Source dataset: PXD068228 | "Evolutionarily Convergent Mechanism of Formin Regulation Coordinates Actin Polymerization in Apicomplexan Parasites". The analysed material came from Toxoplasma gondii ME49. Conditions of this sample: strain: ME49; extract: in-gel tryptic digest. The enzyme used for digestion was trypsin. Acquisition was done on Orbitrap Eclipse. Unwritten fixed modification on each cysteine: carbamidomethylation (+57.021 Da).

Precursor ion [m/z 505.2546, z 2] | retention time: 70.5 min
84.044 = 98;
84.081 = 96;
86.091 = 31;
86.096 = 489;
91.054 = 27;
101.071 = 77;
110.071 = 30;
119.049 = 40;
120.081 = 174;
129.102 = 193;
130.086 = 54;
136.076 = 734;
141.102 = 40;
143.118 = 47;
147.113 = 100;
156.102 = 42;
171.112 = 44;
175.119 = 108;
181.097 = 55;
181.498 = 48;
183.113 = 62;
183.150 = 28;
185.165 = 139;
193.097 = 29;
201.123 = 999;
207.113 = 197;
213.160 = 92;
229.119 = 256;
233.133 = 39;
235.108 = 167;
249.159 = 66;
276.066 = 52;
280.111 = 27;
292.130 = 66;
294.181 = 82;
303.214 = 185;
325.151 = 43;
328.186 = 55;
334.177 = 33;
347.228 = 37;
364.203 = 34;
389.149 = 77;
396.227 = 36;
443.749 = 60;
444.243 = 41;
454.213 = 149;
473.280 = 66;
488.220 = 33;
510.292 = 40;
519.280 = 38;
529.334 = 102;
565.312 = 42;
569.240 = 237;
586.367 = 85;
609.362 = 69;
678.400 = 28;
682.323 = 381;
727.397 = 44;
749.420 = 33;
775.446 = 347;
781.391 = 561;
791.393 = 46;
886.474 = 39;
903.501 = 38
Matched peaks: y1 147.113 | y2 294.181 | y3 454.213 | y4 569.240 | y5 682.323 | y6 781.391 | b2 229.119 | b3 328.186 | y1-H2O 129.102 | y1-NH3 130.086 | a2 201.123 | int. IV-CO 185.165 | int. IV 213.160 | int. DC 276.066 | int. LDC 389.149 | int. VLDC 488.220 | immonium K-NH3 84.081 | immonium L/I 86.096 | immonium F 120.081
What it could be:
1) DIVLDCFK	0.99
Mods: only the fixed ones
Calculated monoisotopic mass: 1008.4950 Da
Mass error: -0.4 ppm
Share of listed intensity explained: 54%
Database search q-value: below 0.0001
Species: Toxoplasma gondii
Observed mass: 1008.495 Da